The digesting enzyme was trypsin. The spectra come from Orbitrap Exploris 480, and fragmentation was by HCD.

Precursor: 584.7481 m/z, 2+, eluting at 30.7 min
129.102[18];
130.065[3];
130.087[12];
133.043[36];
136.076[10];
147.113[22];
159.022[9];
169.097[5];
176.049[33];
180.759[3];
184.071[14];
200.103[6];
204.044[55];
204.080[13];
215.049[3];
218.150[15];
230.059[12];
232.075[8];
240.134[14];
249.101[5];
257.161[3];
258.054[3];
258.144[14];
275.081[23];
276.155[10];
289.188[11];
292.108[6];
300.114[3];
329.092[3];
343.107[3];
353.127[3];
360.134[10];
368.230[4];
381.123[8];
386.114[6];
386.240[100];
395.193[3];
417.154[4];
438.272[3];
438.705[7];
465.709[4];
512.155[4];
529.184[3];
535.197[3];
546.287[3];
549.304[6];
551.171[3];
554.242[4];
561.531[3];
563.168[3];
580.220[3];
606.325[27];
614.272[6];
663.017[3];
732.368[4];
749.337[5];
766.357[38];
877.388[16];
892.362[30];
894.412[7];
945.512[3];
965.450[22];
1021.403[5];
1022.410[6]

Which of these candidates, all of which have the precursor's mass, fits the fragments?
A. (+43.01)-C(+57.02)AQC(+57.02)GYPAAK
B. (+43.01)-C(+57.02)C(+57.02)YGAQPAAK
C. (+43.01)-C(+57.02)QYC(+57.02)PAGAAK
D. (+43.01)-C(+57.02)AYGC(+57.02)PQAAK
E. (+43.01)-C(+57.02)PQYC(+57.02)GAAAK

Which one? A, (+43.01)-C(+57.02)AQC(+57.02)GYPAAK. The b and y ion matches total 12 for A, 6 for B, 5 for C, 7 for D and 5 for E.

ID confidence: fairly confident
Assignments:
- y1-H2O+, 129.102
- y1-NH3+, 130.087
- immonium C(cam), 133.043
- immonium Y, 136.076
- y1+, 147.113
- int. PA, 169.097
- a1+, 176.049
- int. AQ, 200.103
- b1+, 204.044
- y2+, 218.150
- int. PAA, 240.134
- b2+, 275.081
- y3+, 289.188
- int. AQC(+57.02), 360.134
- y4-H2O+, 368.230
- int. C(+57.02)GY, 381.123
- b3-NH3+, 386.114
- y4+, 386.240
- int. AQC(+57.02)G, 417.154
- y5+, 549.304
- b4+, 563.168
- y6+, 606.325
- y7+, 766.357
- y8-NH3+, 877.388
- y8+, 894.412
- y9+, 965.450